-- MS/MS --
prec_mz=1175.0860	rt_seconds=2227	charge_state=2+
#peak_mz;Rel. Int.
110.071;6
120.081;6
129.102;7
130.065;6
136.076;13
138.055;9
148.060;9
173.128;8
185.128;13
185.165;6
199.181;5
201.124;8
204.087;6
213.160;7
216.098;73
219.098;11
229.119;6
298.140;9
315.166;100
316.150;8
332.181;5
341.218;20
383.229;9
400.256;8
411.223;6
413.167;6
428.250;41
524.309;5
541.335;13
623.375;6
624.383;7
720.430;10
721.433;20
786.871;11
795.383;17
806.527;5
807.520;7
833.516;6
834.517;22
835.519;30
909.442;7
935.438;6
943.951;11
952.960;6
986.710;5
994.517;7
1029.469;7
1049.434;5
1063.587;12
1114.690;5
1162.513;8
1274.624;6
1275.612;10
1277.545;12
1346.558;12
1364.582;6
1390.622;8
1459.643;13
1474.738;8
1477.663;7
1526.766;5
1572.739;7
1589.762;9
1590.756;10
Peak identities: 148.060 is y1; 173.128 is int LS-CO; 185.128 is int IA; 185.165 is int VI-CO; 201.124 is int LS; 213.160 is int VI; 216.098 is b2; 219.098 is y2; 229.119 is int LD; 298.140 is b3-NH3; 315.166 is b3; 316.150 is int SLD; 332.181 is y3; 400.256 is a4; 411.223 is b4-NH3; 428.250 is b4; 524.309 is b5-NH3; 541.335 is b5; 786.871 is b14-NH3²⁺; 795.383 is b14²⁺; 909.442 is b16²⁺; 943.951 is b17-H2O²⁺; 952.960 is b17²⁺; 1274.624 is b11; 1474.738 is b13; 1572.739 is b14-NH3; 1589.762 is b14; 1590.756 is b14 M+1
Leading candidate: TNVILSM[Oxidation]DNNRSLDLDSIIAE [0.95]
Calculated monoisotopic mass: 2348.1530 Da
From protein: Keratin, type II cytoskeletal 1 (KRT1, P04264)
Taxon: Homo sapiens
Measured neutral mass: 2348.157 Da

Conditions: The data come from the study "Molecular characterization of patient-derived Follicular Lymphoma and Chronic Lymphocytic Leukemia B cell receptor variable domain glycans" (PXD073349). The analysed material came from Homo sapiens. Experimental condition: material: B cell receptor immunoglobulin (gel band); isotype: IgM. The digesting enzyme was Glu-C. Mass spectrometer: Orbitrap Exploris 480.